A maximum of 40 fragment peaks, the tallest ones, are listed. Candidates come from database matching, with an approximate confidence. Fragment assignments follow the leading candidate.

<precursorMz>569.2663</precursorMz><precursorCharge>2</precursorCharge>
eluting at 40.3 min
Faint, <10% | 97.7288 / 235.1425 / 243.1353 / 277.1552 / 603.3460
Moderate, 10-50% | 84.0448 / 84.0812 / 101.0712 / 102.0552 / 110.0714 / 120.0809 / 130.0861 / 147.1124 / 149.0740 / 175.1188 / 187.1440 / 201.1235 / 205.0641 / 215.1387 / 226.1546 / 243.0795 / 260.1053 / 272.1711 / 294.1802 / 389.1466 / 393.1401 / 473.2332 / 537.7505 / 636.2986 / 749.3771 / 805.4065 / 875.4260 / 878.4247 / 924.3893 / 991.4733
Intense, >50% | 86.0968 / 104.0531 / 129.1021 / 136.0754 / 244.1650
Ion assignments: y(1) at 147.1124, y(2) at 244.1650, y(5) at 473.2332, y(6) at 636.2986, y(7) at 749.3771, y(8) at 878.4247, b(2) at 260.1053, b(3) at 389.1466, y(1)-H2O at 129.1021, y(1)-NH3 at 130.0861, y(2)-H2O at 226.1546, b(2)-NH3 at 243.0795, internal-EL-CO at 215.1387, internal-EL at 243.1353, internal-LY at 277.1552, internal-YGGD at 393.1401, immonium E-H2O at 84.0448, immonium K-NH3 at 84.0812, immonium L/I at 86.0968, immonium Q at 101.0712, immonium E at 102.0552, immonium M at 104.0531, immonium Y at 136.0754
Sequence: MQELYGGDPK
Confidence in the match: 0.99
Theoretical neutral mass: 1136.5172 Da | Mass error: +0.7 ppm | Intensity explained: 70% | Protein match: 17S U2 SnRNP complex component HTATSF1 (Htatsf1, Q8BGC0) | Location: 18-27 | Protein's organism: Mus musculus | Measured neutral mass: 1136.518 Da | Residues whose order the peaks leave open: M1-Q2, G6-D8

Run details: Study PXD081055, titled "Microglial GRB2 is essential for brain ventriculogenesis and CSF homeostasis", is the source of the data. The biological source of the sample is Mus musculus. Recorded for this sample: material: whole brain; genotype: wild type (Grb2 fl/fl control). For digestion, trypsin was used. Spectra were acquired by HCD fragmentation; the instrument was Q Exactive Plus.